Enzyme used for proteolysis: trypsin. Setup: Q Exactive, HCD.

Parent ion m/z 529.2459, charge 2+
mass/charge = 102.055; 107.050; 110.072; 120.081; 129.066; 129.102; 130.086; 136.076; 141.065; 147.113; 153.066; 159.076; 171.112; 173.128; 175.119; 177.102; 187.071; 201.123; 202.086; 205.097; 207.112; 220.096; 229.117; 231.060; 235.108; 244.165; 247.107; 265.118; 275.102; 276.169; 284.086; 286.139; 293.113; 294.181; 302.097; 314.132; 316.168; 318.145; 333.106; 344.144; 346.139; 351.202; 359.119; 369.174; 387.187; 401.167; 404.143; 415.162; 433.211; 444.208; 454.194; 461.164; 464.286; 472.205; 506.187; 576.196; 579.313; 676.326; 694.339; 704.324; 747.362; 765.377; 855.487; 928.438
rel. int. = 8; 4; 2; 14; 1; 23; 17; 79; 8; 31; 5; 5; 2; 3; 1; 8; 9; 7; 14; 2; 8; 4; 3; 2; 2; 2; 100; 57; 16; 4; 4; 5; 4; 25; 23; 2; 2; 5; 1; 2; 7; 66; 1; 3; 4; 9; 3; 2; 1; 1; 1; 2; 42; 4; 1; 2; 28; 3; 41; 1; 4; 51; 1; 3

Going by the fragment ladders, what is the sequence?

The precursor m/z of 529.2459 at charge 2+ translates to a neutral mass of 1056.477 Da.

y series (read from the C-terminus; start 19.018, water plus a proton):
y1 147.113: +128.095 = K
y2 294.181: +147.068 = F
y3 351.202: +57.021 = G
y4 464.286: +113.084 = L/I
y5 579.313: +115.027 = D
y6 694.339: +115.026 = perhaps D
y7 765.377: +71.038 = A
y8 928.438: +163.061 = Y
MH+ exceeds the last y ion by 129.05, corresponding to E

What the steps support is EYA[gap 115.026]DLGFK; they leave the rest open. Leu and Ile weigh the same, so both are written L.

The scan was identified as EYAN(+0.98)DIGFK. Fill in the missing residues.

The gap of 115.026 is N(+0.98), calculated 115.027.
The peptide's calculated mass is 1056.476 Da.

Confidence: confident, 99%
Identified fragments: 102.06 a1, 120.08 F immonium, 129.10 y1-H2O, 130.09 y1-NH3, 136.08 Y immonium, 147.11 y1, 159.08 internal AN(+0.98)-CO, 171.11 internal IG, 177.10 internal GF-CO, 187.07 internal AN(+0.98), 201.12 internal DI-CO, 205.10 internal GF, 207.11 internal YA-CO, 229.12 internal DI, 231.06 internal N(+0.98)D, 235.11 internal YA, 265.12 a2, 275.10 b2-H2O, 276.17 y2-H2O, 286.14 internal DIG, 293.11 b2, 294.18 y2, 302.10 internal AN(+0.98)D, 344.14 internal N(+0.98)DI, 346.14 b3-H2O, 351.20 y3, 401.17 internal N(+0.98)DIG, 461.16 b4-H2O, 464.29 y4, 576.20 b5-H2O, 579.31 y5, 676.33 y6-H2O, 694.34 y6, 747.36 y7-H2O, 765.38 y7, 928.44 y8